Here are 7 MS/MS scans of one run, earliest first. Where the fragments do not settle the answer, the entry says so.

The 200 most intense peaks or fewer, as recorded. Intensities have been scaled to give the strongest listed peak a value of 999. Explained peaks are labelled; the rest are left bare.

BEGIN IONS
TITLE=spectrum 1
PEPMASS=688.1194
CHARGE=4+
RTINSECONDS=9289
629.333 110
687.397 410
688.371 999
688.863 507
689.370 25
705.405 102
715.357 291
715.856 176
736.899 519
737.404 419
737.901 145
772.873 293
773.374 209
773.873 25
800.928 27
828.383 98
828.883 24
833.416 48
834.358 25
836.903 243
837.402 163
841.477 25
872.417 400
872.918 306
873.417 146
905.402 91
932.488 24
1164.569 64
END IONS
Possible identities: unidentified

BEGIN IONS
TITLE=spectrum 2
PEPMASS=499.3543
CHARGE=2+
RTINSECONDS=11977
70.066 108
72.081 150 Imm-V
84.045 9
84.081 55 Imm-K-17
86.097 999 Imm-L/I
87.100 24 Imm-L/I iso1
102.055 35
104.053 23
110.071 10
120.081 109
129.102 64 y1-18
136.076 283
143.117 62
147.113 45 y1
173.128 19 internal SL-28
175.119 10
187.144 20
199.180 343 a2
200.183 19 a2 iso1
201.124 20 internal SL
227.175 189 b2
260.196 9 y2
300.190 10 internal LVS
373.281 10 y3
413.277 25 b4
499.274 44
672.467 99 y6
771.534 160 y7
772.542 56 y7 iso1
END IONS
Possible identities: {"LLVSLVLIK": "85%"}
Theoretical neutral mass: 996.6947 Da
Precursor mass error: -0.7 ppm
Taxon: Pseudomonas putida

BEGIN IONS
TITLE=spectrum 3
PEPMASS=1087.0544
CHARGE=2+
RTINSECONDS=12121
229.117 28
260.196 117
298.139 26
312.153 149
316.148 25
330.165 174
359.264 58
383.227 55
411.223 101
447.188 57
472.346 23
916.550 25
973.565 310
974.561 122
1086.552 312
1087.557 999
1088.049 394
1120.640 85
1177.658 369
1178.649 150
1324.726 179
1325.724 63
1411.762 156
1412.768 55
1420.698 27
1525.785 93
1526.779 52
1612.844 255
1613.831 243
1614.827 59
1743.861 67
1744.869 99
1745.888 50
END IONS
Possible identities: unassigned

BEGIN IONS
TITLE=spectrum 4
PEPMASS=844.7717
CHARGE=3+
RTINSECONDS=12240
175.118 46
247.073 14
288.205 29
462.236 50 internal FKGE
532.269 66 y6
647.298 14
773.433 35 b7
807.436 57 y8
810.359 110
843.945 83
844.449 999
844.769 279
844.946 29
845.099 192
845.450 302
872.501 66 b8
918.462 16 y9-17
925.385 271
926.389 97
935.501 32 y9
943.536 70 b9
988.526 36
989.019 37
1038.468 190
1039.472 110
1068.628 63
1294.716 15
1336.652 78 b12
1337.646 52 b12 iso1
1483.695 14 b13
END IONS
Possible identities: {"GFIRAEVVAYDDFIQFKGEAGAK at M+1": "90%"}
Theoretical neutral mass: 2530.2856 Da

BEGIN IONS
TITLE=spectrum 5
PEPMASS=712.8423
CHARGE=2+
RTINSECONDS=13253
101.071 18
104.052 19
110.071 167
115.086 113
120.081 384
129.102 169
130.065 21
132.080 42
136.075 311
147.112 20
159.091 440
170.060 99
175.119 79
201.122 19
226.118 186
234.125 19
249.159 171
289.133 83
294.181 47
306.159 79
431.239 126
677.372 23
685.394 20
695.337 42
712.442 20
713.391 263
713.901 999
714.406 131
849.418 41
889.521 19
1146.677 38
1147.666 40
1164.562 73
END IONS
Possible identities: unassigned

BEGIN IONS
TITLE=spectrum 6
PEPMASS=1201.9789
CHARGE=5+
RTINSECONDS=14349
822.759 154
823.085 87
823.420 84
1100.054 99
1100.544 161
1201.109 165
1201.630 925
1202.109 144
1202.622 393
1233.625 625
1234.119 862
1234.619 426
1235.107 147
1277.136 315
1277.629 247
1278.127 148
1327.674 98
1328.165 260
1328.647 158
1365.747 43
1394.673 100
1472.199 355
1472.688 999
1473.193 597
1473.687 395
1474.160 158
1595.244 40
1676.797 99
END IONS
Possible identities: unknown

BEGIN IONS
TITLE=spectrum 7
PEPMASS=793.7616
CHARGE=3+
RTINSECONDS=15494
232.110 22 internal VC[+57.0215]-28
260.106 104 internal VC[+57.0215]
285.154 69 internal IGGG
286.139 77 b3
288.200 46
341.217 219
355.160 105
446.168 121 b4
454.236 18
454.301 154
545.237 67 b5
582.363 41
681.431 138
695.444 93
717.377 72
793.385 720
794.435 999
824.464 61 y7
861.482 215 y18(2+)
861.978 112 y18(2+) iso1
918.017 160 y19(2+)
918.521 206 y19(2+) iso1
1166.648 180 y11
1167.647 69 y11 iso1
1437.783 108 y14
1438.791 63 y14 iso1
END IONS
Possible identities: {"ADVC[+57.0215]VIGGGITGLSAAIHLLEQGK": "90%"}
Theoretical neutral mass: 2378.2628 Da
Precursor mass error: +0.1 ppm
Taxon: Pseudomonas putida

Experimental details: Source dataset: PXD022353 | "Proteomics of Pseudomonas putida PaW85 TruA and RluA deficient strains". The specimen is from Pseudomonas putida KT2440. Experimental condition: strain: PaW85 (KT2440 isogenic); material: whole cells; genotype: truA deletion; medium: M9 glucose + casamino acids; time: mid-log phase. Digested with trypsin. MS instrument: LTQ Orbitrap XL.